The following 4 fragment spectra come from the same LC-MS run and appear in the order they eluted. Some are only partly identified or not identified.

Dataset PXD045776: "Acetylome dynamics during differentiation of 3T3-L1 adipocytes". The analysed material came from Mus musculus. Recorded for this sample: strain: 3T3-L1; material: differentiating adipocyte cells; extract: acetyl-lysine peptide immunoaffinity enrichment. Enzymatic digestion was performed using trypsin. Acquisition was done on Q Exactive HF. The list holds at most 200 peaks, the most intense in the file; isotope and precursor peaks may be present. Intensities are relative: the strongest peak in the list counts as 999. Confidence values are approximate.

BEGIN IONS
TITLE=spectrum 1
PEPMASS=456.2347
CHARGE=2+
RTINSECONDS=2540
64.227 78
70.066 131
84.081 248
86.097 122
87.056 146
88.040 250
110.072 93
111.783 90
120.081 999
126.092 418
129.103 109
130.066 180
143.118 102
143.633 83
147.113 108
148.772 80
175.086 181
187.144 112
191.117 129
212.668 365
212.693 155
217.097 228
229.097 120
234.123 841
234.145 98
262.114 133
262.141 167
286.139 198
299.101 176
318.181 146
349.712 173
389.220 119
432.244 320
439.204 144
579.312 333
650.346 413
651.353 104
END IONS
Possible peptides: not identified

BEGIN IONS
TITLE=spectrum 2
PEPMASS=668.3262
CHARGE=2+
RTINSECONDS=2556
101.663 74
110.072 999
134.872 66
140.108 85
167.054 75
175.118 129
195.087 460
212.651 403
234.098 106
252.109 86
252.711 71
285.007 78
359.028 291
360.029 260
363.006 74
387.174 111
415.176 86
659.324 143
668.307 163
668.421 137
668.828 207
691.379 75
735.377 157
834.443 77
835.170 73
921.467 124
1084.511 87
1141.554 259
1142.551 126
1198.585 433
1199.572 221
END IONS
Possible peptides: unassigned

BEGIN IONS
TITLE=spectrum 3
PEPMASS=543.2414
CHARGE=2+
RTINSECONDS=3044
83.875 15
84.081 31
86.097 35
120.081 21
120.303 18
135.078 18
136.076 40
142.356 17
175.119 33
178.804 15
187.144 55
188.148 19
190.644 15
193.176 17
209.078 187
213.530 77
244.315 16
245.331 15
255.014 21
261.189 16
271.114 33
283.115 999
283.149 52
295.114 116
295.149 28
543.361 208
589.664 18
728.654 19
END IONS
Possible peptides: no reliable match

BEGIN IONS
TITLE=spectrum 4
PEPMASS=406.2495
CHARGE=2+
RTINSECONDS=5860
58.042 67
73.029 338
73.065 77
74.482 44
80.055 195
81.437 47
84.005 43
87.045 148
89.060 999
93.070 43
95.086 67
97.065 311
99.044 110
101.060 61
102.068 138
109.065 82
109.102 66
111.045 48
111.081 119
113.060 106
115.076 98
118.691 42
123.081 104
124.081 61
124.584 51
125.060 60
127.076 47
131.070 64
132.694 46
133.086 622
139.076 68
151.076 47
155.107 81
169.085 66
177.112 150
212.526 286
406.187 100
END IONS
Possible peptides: unknown